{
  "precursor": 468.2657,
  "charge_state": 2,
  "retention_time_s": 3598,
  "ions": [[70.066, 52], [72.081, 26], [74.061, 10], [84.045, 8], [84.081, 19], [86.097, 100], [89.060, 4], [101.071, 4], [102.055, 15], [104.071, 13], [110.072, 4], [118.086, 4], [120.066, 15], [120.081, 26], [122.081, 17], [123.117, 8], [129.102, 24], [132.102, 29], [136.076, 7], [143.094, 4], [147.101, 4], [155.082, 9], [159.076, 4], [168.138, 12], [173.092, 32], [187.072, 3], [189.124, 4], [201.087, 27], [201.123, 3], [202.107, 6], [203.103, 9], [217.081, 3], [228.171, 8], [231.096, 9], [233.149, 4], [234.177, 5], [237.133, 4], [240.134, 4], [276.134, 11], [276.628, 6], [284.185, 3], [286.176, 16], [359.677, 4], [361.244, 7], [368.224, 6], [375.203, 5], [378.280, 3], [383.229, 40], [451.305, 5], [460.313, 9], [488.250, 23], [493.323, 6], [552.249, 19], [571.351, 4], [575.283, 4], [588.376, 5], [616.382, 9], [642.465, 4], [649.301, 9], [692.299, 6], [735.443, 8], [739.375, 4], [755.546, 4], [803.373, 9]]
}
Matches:
1. AEFQVKIT: confident, 99%
PTMs: none
Formula: C43H70N10O13
Share of listed intensity explained: 46%
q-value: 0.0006
Species: Homo sapiens
Measured neutral mass: 934.517 Da
Residues whose order the peaks leave open: A1-E2
Assigned peaks: 86.097 (Imm-L/I), 173.092 (a2+), 201.087 (b2+), 72.081 (Imm-V), 120.081 (Imm-F), 84.081 (Imm-K-NH3), 286.176 (y5-NH3++), 102.055 (y1-H2O+), 120.066 (y1+), 74.061 (Imm-T), 460.313 (y4+), 735.443 (y6+), 84.045 (Imm-E-H2O), 361.244 (y3+), 368.224 (y6++), 588.376 (y5+), 375.203 (int. FQV), 101.071 (Imm-Q), 571.351 (y5-NH3+), 233.149 (y2+), 575.283 (b5+)
Apparently also in the isolation window: KEFM[Oxidation]PPGL (2+), giving 132.102 (y1+), 189.124 (y2+), 383.229 (y4+), 552.249 (b4+), 649.301 (b5+), 803.373 (b7+)

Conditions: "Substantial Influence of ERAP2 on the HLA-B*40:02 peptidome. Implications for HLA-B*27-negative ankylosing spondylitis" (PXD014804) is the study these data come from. In terms of species, the sample is from Homo sapiens. The study asks how the aminopeptidase ERAP2 shapes the peptide repertoire presented by HLA-B*40:02, an MHC class I allele linked to ankylosing spondylitis. HLA-B*40:02-bound peptides from wild-type and CRISPR ERAP2-knockout C1R-B*40:02 transfectant cells were compared by label-free quantitative LC-MS/MS, with three independent preparations per cell line. Measurement was carried out with no protease digestion. Instrument: Q Exactive (fragmentation by HCD).